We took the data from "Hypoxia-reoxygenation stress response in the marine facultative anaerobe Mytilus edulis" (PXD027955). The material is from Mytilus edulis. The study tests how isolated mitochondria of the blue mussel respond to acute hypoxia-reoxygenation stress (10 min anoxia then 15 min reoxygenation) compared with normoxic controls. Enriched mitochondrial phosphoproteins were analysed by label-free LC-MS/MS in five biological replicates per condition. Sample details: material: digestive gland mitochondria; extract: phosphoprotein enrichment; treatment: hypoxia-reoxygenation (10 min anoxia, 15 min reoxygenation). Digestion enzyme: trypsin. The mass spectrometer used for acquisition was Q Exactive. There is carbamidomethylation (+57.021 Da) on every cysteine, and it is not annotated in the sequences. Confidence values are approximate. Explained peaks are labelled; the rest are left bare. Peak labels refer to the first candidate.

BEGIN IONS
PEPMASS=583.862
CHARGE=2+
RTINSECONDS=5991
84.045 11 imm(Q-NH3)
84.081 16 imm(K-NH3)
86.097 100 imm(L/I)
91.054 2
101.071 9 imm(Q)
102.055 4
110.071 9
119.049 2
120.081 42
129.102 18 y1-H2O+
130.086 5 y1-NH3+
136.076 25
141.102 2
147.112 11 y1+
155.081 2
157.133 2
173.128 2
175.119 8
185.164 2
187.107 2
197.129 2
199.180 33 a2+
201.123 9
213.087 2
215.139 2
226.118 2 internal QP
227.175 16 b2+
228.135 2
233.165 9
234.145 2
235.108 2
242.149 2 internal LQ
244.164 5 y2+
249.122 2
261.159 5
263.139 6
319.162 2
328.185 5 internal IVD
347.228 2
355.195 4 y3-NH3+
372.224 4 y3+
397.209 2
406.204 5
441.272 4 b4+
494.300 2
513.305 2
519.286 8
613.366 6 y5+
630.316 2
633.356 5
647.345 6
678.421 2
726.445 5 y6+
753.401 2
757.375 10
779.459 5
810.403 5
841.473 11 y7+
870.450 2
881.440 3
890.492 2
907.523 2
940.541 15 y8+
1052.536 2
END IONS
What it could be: {"LIVDILQQPK": 0.99}
Modifications: none
Elemental formula: C54H95N13O15
Theoretical neutral mass: 1165.7071 Da
Explained intensity: 57%
Cleavages seen: 7 of 9
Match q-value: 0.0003
Precursor neutral mass: 1165.709 Da
Order not shown by the fragments: L6-Q7